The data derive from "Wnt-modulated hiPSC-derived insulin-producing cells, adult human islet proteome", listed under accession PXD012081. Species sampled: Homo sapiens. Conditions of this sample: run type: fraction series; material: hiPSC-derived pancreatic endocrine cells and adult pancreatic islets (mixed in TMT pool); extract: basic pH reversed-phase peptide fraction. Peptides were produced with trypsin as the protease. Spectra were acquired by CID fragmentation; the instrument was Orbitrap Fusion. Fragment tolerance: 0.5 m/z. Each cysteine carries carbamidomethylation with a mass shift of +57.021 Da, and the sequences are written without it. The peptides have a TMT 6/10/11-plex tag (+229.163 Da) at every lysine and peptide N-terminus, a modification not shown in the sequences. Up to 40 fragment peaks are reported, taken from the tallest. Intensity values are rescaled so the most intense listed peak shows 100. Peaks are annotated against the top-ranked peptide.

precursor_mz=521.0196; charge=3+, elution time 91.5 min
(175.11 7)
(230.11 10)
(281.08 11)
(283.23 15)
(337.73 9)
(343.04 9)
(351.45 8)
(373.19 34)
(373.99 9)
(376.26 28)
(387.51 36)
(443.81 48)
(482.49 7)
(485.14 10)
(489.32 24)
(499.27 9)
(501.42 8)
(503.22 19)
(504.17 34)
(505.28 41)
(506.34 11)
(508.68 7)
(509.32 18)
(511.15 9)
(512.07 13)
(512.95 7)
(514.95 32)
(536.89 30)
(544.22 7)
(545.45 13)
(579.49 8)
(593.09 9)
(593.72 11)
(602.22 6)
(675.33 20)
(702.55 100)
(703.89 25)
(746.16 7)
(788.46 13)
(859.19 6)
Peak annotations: y1 at 376.26 | y2 at 489.32 | y3 at 675.33 | y4 at 788.46 | b2++ at 337.73 | b3++ at 387.51 | b4++ at 443.81 | b5++ at 536.89 | b6++ at 593.72 | p-H2O+++ at 514.95
Possible sequences:
1. KSVLWLK 99%
Mods: only the fixed ones | Precursor error: -0.1 ppm | Backbone bonds with an ion: 5 of 6 | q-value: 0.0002 | Source protein: Secreted frizzled-related protein 2 (SFRP2, Q96HF1) | Location: 234-240 | Order not shown by the fragments: K1-S2